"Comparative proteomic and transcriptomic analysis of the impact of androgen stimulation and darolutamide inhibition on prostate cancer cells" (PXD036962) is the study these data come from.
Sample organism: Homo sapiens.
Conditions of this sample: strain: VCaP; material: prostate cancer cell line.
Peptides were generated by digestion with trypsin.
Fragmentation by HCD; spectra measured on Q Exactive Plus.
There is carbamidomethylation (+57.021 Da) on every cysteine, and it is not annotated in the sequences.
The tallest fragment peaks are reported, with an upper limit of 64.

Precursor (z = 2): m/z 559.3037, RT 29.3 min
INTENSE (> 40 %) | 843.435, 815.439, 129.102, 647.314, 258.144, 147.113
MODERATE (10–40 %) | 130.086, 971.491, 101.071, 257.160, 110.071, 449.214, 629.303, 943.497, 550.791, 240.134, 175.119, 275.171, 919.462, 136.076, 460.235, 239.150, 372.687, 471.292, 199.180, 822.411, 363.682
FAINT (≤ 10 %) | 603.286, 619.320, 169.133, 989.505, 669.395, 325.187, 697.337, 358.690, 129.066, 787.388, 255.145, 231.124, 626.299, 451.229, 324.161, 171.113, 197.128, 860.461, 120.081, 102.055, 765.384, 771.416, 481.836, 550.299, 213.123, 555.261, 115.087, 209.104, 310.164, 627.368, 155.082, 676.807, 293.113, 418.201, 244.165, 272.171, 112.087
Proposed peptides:
1. (+27.99)-YTRPTPVQK [75%]
2. YT(+27.99)RPTPVQK [5%]
Positional isomers that this scan does not fully resolve.
Fragment ions for the first candidate:
* 101.07 = immonium Q
* 112.09 = immonium R-NH3
* 129.10 = y(1)-H2O
* 130.09 = y(1)-NH3
* 136.08 = immonium Y
* 147.11 = y(1)
* 169.13 = PV-CO internal
* 197.13 = PV internal
* 257.16 = y(2)-H2O
* 258.14 = y(2)-NH3
* 275.17 = y(2)
* 293.11 = b(2)
* 324.16 = b(5)^2+
* 325.19 = PVQ internal
* 363.68 = b(6)-H2O^2+
* 372.69 = b(6)^2+
* 449.21 = b(3)
* 471.29 = y(4)
* 550.30 = p-H2O^2+
* 550.79 = p-NH3^2+
* 619.32 = a(5)
* 629.30 = b(5)-H2O
* 647.31 = b(5)
* 669.40 = y(6)
* 815.44 = a(7)
* 843.44 = b(7)
* 943.50 = a(8)
* 971.49 = b(8)